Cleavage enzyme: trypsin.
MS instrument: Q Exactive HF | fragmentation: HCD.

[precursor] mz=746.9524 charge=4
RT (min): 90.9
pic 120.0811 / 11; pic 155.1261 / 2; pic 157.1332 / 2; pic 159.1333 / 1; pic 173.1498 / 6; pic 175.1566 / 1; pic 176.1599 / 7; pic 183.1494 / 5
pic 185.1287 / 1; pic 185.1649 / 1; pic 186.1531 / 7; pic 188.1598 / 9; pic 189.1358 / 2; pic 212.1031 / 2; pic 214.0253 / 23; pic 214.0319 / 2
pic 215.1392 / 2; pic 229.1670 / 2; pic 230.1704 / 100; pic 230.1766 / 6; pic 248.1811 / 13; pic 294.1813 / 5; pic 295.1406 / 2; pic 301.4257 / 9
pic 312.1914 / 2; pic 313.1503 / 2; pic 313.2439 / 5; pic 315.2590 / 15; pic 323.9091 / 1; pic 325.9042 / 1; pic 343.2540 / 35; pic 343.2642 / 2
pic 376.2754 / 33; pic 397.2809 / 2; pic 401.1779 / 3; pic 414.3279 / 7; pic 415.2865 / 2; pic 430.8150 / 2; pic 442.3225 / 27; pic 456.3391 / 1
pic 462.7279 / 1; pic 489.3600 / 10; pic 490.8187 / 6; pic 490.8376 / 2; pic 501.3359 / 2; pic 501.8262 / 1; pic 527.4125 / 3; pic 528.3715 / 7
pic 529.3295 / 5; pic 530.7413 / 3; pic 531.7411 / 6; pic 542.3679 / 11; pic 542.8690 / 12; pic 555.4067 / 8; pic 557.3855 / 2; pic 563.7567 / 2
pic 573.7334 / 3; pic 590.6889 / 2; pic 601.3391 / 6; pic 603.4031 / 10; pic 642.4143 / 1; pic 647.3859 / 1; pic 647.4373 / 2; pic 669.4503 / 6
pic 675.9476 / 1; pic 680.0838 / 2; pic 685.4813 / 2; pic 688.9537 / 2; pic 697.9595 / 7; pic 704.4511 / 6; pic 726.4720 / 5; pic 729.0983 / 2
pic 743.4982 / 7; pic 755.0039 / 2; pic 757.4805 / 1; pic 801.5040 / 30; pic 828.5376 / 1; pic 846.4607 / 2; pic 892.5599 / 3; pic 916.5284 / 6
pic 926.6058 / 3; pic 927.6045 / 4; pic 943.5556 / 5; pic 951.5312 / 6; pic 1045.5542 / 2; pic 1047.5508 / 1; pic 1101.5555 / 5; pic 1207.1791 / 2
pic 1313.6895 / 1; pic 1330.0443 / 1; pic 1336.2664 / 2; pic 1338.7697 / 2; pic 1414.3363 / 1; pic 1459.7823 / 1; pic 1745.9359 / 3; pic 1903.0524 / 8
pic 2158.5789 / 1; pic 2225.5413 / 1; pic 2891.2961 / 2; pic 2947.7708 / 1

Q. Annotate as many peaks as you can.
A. 376.2754 [y1 +K(+229.16)] | 489.3600 [y2 +I] | 603.4031 [y3 +N] | 704.4511 [y4 +T] | 801.5040 [y5 +P] | 916.5284 [y6 +D] | 601.3391 [y8++ +ER] | 846.4607 [y12++] | 951.5312 [y14++ +PI] | 343.2540 [b1 +(+229.16)-L] | 442.3225 [b2 +V] | 555.4067 [b3 +I] | 669.4503 [b4 +N] | 726.4720 [b5 +G] | 542.3679 [b6++ +K(+229.16)] | 647.4373 [b8++ +PI] | 697.9595 [b9++ +T] | 892.5599 [b12++ +IFQ(+0.98)] | 1313.6895 [y9-NH3] | 1459.7823 [y10-H2O] | 1207.1791 [y17-NH3++] | 688.9537 [b9-H2O++] | 315.2590 [a1] | 414.3279 [a2] | 527.4125 [a3] | 215.1392 [int(IT)] | 294.1813 [int(PIT-H2O)] | 295.1406 [int(PTN-H2O)] | 312.1914 [int(PIT)] | 313.1503 [int(PTN)] | 401.1779 [int(ERD)] | 415.2865 [int(GK(+229.16))] | 529.3295 [int(NGK(+229.16))] | 642.4143 [int(INGK(+229.16))] | 120.0811 [Imm-F] | 230.1704 [whole tag] | 542.8690 [b6++ M+1]

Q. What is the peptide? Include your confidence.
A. (+229.16)-LVINGK(+229.16)PITIFQ(+0.98)ERDPTNIK(+229.16) [fairly high, 90%]

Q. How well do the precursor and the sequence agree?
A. m/z calculated: 746.9492. Resulting error: +4.2 ppm.

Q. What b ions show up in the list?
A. b1, b2, b3, b4, b5, b6, b8, b9 and b12.